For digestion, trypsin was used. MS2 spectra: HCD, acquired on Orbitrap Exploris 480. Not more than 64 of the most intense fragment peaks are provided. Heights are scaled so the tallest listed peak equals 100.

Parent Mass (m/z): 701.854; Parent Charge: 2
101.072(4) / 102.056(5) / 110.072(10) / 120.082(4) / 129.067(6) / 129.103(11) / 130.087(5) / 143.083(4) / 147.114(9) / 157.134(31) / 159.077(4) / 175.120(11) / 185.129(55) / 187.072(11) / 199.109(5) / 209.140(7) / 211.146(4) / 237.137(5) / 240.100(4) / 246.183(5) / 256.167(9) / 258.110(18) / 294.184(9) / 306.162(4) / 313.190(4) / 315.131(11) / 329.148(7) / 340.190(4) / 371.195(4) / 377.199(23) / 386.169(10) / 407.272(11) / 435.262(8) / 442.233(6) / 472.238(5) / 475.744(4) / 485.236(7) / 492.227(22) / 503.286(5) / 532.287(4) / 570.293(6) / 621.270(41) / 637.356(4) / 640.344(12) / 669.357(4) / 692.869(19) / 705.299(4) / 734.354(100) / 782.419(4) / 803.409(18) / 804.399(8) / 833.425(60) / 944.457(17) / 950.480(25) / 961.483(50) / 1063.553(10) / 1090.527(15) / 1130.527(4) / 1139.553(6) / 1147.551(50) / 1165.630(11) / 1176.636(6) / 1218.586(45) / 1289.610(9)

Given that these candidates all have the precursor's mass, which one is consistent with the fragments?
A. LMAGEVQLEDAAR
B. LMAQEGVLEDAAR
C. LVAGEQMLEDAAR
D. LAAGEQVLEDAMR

Which one? D, LAAGEQVLEDAMR. b and y ion matches: 2 for A, 2 for B, 2 for C and 17 for D.

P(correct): 90%
Identified fragments:
101.072  Imm-Q
102.056  Imm-E
129.067  int(AG)
143.083  int(AA)
157.134  a_2
159.077  int(GE-CO)
175.120  y_1
185.129  b_2
187.072  int(GE)
240.100  int(EQ-H2O)
256.167  b_3
258.110  int(EQ)
306.162  y_2
313.190  b_4
315.131  int(GEQ)
329.148  int(AAGE)
377.199  y_3
386.169  int(AGEQ)
442.233  b_5
472.238  y_8-H2O++
492.227  y_4
570.293  b_6
621.270  y_5
669.357  b_7
734.354  y_6
833.425  y_7
944.457  y_8-NH3
961.483  y_8
1090.527  y_9
1130.527  y_10-NH3
1147.551  y_10
1218.586  y_11